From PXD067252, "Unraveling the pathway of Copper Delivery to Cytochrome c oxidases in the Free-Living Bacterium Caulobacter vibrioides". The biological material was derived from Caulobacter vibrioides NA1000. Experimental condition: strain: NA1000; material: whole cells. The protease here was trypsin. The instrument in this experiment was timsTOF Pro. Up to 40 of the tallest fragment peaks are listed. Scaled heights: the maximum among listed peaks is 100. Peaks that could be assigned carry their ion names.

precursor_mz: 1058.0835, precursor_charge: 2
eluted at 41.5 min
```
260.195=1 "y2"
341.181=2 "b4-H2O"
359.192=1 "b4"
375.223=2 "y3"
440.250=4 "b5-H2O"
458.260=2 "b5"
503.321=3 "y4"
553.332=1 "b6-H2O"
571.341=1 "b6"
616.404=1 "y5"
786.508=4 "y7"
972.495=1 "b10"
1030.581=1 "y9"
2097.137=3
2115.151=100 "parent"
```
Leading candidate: ASVTVISGQEIEDGLIKDIK
Confidence: 0.99
Modifications: none
Elemental formula: C92H159N23O33
Calculated mass: 2114.1471 Da
Bond coverage: 10 of 19
From protein: TonB-dependent outer membrane channel HutA (hutA, A0A0H3CA06)
Protein positions: 55-74
Taxon: Caulobacter vibrioides
Specificity: one end was not made by the enzyme
Residues whose order the peaks leave open: A1-T4, S7-E10, E12-D13, G14-L15, I19-K20